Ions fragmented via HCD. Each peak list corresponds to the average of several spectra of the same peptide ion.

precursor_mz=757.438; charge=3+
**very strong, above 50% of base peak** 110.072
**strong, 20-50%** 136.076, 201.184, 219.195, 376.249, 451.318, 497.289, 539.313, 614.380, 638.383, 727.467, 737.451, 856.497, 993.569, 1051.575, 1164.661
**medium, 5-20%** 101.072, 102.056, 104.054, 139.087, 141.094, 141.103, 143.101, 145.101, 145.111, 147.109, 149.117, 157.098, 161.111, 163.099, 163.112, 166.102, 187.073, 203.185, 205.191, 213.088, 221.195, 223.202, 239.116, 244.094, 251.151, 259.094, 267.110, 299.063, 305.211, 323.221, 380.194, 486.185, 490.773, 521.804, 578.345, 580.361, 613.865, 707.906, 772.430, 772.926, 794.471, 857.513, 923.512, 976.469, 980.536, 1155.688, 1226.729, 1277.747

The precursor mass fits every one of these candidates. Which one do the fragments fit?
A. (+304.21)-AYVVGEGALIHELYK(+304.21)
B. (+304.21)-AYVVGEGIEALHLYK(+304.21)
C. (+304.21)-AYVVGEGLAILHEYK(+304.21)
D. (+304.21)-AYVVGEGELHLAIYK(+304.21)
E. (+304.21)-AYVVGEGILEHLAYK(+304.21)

A. Matched b and y ions by option: 17 for A, 11 for B, 13 for C, 11 for D and 9 for E.

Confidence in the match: confident
Peak assignments:
- 451.318: y1
- 614.380: y2
- 727.467: y3
- 993.569: y5
- 497.289: y5²⁺
- 376.249: b1
- 539.313: b2
- 638.383: b3
- 737.451: b4
- 794.471: b5
- 923.512: b6
- 980.536: b7
- 1051.575: b8
- 1164.661: b9
- 1277.747: b10
- 707.906: b11²⁺
- 772.430: b12²⁺
- 157.098: internal VG
- 187.073: internal GE
- 239.116: internal HE-CO
- 244.094: internal GEG
- 251.151: internal IH
- 267.110: internal HE
- 380.194: internal IHE
- 102.056: E immonium
- 110.072: H immonium
- 136.076: Y immonium
- 305.211: intact tag
- 772.926: b12²⁺ 13C